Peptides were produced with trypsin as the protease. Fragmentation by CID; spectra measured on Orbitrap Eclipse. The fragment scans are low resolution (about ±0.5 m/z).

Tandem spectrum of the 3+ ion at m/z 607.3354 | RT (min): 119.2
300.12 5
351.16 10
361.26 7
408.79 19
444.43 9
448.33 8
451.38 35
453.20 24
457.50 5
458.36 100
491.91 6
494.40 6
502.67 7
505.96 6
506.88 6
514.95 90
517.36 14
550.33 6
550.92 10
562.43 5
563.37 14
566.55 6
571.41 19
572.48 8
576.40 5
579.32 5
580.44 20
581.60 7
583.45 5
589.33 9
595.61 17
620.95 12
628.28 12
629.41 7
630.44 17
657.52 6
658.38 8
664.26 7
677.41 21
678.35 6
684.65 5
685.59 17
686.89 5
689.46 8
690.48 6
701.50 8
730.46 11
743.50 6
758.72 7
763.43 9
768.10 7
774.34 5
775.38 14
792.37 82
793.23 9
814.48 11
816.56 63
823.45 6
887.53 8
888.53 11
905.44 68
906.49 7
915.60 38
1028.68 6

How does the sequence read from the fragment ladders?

Converting the precursor at m/z 607.3354 (3+) to neutral mass gives 1818.984 Da.

y ladder as read from the C-terminus, with water plus a proton (19.018) as the base:
y2 361.26: +342.24 = perhaps R + W (order unknown)
y3 448.33: +87.07 = S
y4 563.37: +115.04 = D
y5 677.41: +114.04 = N
y6 792.37: +114.96 = D
y7 905.44: +113.07 = L/I
Remaining mass between the last y ion and MH+: 914.55 = an unresolved gap

b ions: N-terminus first, starting mass one proton (1.007):
b2 517.36: +516.35 = perhaps D + P, or L/I + V, after taking off the terminal +304.21 (order unknown)
b3 630.44: +113.08 = L/I
b4 701.50: +71.06 = A
b5 816.56: +115.06 = D
b6 915.60: +99.04 = V
b7 1028.68: +113.08 = L/I

These steps get as far as [516.35 Da]LADVLDNDS[342.24 Da], leaving the gaps open. Any L could be I.

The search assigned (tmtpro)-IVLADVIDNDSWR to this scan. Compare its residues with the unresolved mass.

The gap of 516.35 is (tmtpro)-IV, calculated 516.360.
The gap of 342.24 is WR, calculated 342.180.
Peptide mass: 1818.980 Da (calculated).

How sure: very high
Assignments: y2 = 361.26, b5^2+ = 408.79, y7-H2O^2+ = 444.43, y3 = 448.33, y7^2+ = 453.20, b6^2+ = 458.36, b7^2+ = 514.95, b2 = 517.36, y4 = 563.37, b3 = 630.44, y5 = 677.41, y5 isotope = 678.35, b10^2+ = 686.89, b4 = 701.50, b11^2+ = 730.46, y6-H2O = 774.34, y6-NH3 = 775.38, y6 = 792.37, y6 isotope = 793.23, b12-H2O^2+ = 814.48, b5 = 816.56, b12^2+ = 823.45, y7 = 905.44, y7 isotope = 906.49, b6 = 915.60, b7 = 1028.68